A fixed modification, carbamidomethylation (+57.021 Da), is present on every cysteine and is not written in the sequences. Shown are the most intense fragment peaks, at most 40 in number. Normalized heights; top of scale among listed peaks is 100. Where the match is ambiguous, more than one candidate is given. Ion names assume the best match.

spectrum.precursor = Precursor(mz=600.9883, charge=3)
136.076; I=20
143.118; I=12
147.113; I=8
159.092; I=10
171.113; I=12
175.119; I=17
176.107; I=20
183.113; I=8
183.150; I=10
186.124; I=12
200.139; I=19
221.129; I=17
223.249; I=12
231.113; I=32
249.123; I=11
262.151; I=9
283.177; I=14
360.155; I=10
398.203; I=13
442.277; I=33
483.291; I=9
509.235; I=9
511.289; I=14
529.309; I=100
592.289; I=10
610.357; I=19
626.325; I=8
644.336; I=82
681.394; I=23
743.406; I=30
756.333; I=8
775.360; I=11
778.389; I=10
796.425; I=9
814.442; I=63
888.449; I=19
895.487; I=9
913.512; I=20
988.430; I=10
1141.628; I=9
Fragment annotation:
* 529.309 = y5
* 644.336 = y6
* 814.442 = y8
* 442.277 = y4
* 231.113 = b2-H2O
* 743.406 = y7
* 913.512 = y9
* 610.357 = int PGKDIV
* 888.449 = b8
* 221.129 = a2
* 175.119 = y1
* 283.177 = int PGK
* 511.289 = int PGKDI
* 398.203 = int PGKD
* 171.113 = int VA
* 143.118 = int VA-CO
* 186.124 = int GK
* 775.360 = b7
* 249.123 = b2
* 360.155 = b3-H2O
* 1141.628 = y11
* 796.425 = y8-H2O
* 626.325 = y6-H2O
Top hit: FTEPGKDIVAVDSPIGR - very strong
Mods: none
Elemental formula: C80H129N21O26
Explained intensity: 74%
Backbone bonds with an ion: 10 of 16
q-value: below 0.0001
Protein: Nitrilase isogeny 1 (KK1_031305, A0A151RWZ5)
Position in protein: 157-173
Observed mass: 1799.943 Da
Residues the ladder does not order: F1-T2, E3-K6, P14-G16

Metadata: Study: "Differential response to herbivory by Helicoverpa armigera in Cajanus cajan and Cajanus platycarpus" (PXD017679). The sample was sourced from Cajanus cajan. Sample conditions: material: leaf. Enzyme used for proteolysis: trypsin. Spectrometer: Q Exactive HF.